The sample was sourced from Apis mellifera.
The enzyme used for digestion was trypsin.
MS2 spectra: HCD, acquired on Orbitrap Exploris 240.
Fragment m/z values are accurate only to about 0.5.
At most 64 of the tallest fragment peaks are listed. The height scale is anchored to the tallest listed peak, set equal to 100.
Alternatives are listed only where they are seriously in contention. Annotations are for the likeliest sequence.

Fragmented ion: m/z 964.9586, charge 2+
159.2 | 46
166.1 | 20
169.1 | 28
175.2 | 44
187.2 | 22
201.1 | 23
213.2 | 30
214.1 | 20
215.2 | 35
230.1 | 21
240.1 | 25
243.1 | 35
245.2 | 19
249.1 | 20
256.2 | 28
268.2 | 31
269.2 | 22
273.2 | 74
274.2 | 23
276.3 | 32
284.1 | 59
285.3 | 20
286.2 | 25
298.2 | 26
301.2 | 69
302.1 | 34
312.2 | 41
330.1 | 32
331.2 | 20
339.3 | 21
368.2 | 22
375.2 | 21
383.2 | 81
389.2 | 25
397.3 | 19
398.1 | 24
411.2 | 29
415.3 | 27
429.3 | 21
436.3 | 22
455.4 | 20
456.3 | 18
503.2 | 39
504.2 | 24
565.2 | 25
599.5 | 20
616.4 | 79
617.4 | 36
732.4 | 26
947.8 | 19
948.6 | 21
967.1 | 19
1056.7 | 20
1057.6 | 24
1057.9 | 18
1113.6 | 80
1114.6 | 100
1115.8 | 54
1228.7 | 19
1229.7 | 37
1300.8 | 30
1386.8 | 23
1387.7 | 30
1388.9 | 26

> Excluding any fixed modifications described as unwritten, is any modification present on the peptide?
The answer is no.

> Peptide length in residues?
Number of residues: 18.

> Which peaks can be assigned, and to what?
1113.6 y11; 616.4 y6; 273.2 a2; 301.2 b2; 284.1 b2-NH3; 159.2 imm W; 175.2 y1; 503.2 y5; 617.4 y6 13C; 276.3 y2; 415.3 b3; 398.1 b3-NH3; 1386.8 y14; 375.2 y3; 429.3 y4-NH3; 1056.7 y10; 397.3 b3-H2O; 1228.7 y12

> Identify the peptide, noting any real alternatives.
NWNQSADGPEVDLGAVTR
Match confidence: almost certain